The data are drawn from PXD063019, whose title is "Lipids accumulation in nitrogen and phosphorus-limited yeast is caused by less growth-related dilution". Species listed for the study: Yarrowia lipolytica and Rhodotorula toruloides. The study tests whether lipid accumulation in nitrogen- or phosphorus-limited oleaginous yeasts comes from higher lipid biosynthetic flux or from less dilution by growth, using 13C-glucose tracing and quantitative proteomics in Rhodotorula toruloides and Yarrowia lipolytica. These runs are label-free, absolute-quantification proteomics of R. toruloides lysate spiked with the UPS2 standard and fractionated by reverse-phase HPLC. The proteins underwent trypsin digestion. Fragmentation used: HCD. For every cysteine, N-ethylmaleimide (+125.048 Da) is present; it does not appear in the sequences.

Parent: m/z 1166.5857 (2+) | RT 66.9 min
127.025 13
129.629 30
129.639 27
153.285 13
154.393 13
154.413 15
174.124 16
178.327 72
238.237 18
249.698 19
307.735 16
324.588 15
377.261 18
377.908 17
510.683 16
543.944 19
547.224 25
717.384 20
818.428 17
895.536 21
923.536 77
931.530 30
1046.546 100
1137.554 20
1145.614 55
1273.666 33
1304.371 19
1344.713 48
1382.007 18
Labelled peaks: y7 = 717.384; y8 +T = 818.428; y9 +L = 931.530; y10 +D = 1046.546; y11 +V = 1145.614; y12 +Q = 1273.666; y13 +A = 1344.713
Ranking: {"STGVSDVNDLAQVDLTSNAANLK": "90%"}
Chemical formula: C96H162N28O39; Theoretical neutral mass: 2331.1554 Da; Intensity explained: 37%; Bond coverage: 7 of 22; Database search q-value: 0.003; Measured neutral mass: 2331.157 Da